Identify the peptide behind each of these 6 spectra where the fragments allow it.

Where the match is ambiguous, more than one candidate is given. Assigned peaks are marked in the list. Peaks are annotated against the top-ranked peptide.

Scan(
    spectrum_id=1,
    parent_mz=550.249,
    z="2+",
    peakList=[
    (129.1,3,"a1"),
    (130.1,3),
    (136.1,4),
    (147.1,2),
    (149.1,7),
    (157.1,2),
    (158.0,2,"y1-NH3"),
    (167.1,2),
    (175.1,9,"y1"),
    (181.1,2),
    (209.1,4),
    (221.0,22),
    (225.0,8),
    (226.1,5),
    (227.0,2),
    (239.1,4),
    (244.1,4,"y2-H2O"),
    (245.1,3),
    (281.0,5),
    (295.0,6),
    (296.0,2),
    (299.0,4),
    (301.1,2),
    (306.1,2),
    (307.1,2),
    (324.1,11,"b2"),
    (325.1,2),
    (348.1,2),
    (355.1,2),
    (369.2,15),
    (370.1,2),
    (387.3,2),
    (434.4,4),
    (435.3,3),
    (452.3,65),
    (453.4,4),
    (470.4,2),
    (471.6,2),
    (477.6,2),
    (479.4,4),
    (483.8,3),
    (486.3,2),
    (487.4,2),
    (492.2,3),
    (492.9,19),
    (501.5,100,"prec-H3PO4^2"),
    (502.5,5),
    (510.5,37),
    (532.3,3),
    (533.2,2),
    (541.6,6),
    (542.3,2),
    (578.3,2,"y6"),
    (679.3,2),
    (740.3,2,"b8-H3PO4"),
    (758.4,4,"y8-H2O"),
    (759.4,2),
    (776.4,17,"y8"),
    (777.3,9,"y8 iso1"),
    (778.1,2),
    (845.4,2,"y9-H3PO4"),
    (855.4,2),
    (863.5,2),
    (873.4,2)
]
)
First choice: RS[Phospho]PTGSTASR (confidence 0.99)

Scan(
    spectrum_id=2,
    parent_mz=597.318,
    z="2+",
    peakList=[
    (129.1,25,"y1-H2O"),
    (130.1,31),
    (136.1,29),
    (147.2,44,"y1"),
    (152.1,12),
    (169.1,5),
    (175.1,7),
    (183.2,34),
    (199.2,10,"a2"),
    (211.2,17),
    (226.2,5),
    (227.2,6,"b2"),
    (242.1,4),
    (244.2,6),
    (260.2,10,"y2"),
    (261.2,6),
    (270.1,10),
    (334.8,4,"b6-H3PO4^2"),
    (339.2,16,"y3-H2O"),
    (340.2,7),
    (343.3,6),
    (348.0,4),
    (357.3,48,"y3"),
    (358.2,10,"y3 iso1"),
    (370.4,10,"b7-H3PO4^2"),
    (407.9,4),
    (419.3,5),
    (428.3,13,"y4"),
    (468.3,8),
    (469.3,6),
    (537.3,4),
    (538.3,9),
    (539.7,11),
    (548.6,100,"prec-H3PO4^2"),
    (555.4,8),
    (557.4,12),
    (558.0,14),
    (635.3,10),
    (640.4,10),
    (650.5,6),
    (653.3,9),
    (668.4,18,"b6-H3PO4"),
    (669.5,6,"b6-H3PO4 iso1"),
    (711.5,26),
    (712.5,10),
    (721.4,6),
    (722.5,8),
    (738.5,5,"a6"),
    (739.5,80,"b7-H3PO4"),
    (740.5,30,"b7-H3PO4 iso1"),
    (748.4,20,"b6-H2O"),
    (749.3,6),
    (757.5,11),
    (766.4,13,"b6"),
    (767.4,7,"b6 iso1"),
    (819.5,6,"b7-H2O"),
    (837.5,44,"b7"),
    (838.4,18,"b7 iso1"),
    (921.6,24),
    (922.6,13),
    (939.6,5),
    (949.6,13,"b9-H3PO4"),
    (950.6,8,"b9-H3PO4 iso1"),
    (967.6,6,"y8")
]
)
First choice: IIS[Phospho]RESAPIK (confidence 0.65); else IISRES[Phospho]APIK (confidence 0.35)

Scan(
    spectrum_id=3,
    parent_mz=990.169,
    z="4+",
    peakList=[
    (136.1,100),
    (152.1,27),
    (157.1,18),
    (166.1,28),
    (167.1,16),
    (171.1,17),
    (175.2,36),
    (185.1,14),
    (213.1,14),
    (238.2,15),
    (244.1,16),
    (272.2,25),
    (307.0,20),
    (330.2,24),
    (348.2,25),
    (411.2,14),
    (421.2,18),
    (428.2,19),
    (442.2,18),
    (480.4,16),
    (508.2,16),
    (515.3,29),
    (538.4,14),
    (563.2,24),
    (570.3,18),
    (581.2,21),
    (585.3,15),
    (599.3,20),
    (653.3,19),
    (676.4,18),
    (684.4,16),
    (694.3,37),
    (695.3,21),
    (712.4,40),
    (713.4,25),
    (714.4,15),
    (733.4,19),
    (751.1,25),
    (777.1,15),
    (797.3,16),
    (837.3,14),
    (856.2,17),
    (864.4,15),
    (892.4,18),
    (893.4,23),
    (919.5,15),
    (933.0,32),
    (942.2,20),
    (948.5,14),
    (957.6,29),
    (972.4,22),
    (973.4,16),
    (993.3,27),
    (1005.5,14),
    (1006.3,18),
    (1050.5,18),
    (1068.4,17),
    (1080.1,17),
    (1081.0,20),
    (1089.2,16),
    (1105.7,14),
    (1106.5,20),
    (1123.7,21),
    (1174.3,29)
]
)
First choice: none found

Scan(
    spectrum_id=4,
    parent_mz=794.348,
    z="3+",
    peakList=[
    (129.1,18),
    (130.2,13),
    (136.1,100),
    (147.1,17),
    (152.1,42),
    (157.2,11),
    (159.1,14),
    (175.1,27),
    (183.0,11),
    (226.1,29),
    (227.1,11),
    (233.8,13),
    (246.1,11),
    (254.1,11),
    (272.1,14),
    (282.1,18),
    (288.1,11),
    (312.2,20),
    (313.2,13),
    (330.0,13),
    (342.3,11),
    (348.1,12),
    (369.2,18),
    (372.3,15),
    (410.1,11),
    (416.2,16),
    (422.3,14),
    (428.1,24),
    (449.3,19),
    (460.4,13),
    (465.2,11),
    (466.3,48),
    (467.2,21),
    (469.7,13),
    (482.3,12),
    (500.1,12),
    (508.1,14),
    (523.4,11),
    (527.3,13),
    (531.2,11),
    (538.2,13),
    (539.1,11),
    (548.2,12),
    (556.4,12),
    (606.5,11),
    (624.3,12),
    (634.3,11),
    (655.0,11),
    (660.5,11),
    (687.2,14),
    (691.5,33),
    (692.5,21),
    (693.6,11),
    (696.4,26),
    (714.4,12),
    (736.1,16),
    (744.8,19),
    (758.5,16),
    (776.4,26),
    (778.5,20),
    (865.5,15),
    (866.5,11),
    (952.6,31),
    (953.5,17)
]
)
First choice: unassigned

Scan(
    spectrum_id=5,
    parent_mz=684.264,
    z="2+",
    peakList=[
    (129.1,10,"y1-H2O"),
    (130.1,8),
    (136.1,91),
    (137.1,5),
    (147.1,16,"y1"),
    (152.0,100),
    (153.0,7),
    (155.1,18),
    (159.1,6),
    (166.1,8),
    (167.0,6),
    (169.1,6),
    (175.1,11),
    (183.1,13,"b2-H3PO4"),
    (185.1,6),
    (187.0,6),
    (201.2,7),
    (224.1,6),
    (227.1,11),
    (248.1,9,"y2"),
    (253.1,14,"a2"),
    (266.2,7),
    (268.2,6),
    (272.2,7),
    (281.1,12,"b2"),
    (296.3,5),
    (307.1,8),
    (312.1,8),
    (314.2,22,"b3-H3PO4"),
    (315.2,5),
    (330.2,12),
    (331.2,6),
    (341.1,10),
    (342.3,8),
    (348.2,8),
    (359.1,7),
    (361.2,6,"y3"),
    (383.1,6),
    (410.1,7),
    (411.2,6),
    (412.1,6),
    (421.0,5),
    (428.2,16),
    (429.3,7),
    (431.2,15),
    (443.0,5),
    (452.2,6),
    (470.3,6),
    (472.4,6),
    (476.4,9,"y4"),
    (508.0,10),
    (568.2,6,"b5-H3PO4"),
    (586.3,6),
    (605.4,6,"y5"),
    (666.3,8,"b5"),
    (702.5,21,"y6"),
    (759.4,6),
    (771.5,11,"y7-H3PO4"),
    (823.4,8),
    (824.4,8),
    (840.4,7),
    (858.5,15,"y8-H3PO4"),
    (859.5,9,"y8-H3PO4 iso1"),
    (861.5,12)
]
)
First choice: S[Phospho]LMSS[Phospho]PEDLTK (confidence 0.85); else S[Phospho]LMS[Phospho]SPEDLTK (confidence 0.10)

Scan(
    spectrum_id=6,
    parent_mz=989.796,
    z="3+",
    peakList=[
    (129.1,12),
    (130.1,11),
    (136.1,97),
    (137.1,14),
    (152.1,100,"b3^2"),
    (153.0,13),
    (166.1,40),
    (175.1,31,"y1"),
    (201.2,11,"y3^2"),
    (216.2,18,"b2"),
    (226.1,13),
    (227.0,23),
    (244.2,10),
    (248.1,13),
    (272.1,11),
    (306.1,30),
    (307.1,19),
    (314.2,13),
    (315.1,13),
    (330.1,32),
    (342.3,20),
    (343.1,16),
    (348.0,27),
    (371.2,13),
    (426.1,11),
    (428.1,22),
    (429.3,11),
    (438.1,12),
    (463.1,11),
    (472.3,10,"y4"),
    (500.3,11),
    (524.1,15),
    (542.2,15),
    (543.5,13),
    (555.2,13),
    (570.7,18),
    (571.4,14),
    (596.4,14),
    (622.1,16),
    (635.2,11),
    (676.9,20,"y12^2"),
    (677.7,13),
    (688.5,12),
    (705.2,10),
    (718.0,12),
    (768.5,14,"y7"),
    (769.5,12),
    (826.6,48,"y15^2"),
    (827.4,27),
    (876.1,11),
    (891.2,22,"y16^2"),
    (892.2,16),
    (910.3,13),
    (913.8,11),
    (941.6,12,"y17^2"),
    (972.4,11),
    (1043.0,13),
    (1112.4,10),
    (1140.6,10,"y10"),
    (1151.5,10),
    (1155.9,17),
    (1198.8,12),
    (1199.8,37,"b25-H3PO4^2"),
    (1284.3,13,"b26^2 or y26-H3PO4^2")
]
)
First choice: TNSGISSAS[Phospho]GGSTEPTTPDSERPAQALLR (confidence 0.35); else TNSGISSASGGS[Phospho]TEPTTPDSERPAQALLR (confidence 0.25); else TNSGISS[Phospho]ASGGSTEPTTPDSERPAQALLR (confidence 0.15); else TNSGIS[Phospho]SASGGSTEPTTPDSERPAQALLR (confidence 0.15)

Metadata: The sample under study is from Mus musculus. Spectra were acquired on Orbitrap Fusion Lumos. Expect fragment mass errors of up to 0.5 m/z.